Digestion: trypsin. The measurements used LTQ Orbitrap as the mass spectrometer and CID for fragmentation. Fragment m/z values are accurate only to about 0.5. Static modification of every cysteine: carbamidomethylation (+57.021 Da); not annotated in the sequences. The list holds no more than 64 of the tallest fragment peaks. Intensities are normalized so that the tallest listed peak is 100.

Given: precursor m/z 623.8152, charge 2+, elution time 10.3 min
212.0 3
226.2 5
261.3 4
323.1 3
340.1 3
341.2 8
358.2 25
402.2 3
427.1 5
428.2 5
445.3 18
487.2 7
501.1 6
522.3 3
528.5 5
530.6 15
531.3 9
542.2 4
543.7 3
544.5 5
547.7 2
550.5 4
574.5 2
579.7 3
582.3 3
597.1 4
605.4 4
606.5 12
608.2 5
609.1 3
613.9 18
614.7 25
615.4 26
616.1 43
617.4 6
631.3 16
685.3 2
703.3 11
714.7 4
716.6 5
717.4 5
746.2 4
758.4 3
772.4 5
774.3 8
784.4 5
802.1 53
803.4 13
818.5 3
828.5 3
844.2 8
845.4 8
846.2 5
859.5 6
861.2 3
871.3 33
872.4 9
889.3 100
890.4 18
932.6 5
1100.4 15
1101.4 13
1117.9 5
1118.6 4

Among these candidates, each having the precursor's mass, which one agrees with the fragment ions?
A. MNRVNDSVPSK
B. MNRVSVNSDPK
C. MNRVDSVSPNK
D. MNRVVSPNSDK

(C)

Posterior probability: 0.99
Ions assigned:
y2	261.3
y3-H2O	340.1
y3-NH3	341.2
y3	358.2
b3	402.2
y4-H2O	427.1
y4-NH3	428.2
y4	445.3
parent-H2O++	614.7
b5	616.1
y6	631.3
b6-H2O	685.3
b6	703.3
y7	746.2
a7	774.3
b7-H2O	784.4
b7	802.1
y8	845.4
b8-H2O	871.3
b8	889.3
b8 13C	890.4
b10	1100.4
b10 13C	1101.4